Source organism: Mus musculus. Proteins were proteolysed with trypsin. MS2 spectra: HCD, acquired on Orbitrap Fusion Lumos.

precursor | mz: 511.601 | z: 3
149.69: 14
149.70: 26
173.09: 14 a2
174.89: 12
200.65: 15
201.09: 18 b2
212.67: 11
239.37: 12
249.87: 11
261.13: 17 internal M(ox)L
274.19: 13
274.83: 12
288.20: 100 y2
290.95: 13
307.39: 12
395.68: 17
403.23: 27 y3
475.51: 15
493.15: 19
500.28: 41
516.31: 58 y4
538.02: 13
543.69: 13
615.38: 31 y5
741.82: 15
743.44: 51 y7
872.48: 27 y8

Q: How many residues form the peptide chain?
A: 14 residues long.

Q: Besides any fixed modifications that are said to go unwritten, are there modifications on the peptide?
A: Yes. To be listed: oxidation on M5.

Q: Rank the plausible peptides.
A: AEISM(ox)LEGAVLDIR - 99%

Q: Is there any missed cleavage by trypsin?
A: There are none.

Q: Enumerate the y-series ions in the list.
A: y2, y3, y4, y5, y7 and y8.

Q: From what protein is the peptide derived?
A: Glutathione S-transferase class-mu 26 kDa isozyme (P08515, Schistosoma japonicum), residues 90 to 103.